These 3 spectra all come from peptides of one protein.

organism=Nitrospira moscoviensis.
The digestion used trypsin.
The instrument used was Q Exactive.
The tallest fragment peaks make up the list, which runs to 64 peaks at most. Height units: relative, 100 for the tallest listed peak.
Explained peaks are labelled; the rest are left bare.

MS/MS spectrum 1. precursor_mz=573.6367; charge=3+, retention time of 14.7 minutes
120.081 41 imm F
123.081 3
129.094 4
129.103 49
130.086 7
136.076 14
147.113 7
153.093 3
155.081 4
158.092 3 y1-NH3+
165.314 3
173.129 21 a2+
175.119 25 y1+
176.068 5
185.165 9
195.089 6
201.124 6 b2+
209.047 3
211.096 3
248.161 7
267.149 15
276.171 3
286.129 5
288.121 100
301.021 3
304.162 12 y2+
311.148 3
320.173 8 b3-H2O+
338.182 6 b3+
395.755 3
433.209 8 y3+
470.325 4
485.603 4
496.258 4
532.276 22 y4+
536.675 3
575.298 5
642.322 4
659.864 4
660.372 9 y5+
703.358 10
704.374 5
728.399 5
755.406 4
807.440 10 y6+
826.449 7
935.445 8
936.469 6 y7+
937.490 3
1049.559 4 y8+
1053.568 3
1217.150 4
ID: SLHGM(ox)KLEFKVEER [high, 99%]

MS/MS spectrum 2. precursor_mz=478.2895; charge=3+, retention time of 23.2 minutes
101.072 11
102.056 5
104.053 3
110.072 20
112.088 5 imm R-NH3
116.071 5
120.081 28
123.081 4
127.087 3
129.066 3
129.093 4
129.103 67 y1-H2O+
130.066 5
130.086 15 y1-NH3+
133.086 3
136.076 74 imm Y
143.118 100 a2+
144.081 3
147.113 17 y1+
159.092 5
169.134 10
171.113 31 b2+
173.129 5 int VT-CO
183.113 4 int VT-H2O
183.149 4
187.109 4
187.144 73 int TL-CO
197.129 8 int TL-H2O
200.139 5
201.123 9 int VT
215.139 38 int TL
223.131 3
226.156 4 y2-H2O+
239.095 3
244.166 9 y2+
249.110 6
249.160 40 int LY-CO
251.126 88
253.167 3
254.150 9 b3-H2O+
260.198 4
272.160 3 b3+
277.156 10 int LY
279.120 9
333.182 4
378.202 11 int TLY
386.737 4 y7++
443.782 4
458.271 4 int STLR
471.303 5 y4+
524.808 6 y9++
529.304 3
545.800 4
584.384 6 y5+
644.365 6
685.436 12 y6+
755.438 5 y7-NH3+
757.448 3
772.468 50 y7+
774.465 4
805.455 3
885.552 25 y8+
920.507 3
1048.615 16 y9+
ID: AVTLYLSTLRAPK [high, 99%]

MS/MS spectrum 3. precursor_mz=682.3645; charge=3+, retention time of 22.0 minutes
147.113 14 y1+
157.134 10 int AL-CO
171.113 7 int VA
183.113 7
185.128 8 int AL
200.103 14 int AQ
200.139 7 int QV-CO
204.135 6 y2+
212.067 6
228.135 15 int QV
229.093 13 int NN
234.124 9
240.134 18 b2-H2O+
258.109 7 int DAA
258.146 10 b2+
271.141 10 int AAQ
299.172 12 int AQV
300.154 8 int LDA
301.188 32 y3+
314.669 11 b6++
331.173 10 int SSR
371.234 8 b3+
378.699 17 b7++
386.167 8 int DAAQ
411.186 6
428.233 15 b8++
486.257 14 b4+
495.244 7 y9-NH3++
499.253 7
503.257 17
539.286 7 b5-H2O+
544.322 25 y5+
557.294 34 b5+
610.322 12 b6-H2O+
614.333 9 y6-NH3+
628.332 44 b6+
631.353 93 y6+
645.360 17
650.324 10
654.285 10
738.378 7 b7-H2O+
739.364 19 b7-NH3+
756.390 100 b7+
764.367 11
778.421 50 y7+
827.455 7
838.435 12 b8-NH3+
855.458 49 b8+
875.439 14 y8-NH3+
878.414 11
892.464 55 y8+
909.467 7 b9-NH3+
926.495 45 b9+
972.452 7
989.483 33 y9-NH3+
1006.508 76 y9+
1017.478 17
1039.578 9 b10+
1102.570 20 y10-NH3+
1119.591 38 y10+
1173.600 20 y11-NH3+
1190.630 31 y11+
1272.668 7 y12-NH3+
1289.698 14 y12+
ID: KELDAAQVALNNFSSRPGK [high, 99%]

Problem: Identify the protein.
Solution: Putative dihem cytochrome c (NITMOv2_0741, A0A0K2G990).

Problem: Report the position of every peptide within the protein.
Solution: SLHGMKLEFKVEER (132-145), KELDAAQVALNNFSSRPGK (202-220), AVTLYLSTLRAPK (310-322).

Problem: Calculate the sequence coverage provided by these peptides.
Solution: They cover 14% of the protein, 46 of its 333 residues.